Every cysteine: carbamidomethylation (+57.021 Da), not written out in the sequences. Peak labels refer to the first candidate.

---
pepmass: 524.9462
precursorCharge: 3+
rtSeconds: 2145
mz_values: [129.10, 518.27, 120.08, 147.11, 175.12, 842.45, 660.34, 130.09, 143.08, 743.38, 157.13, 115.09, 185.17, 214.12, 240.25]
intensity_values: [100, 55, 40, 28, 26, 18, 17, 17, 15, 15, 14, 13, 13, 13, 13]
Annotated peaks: 175.12 [y1+], 518.27 [y5+], 660.34 [y7+], 743.38 [b7+], 842.45 [b8+], 115.09 [AA-CO internal], 143.08 [AA internal], 120.08 [imm F]
Best hit: AEFRAPAVAAAGSQAR (0.90)
Modifications: none
Molecular formula: C67H109N23O21
Monoisotopic mass: 1571.8168 Da
Mass error: -0.0 ppm
Explained intensity: 50%
Cleavages seen: 5 of 15
Measured neutral mass: 1571.817 Da

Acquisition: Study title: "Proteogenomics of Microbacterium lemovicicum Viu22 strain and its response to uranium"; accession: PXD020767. The biological material was derived from Microbacterium sp. LEw-1055. Sample conditions: strain: Viu22. Enzymatic digestion was performed using trypsin. Spectrometer: Q Exactive HF.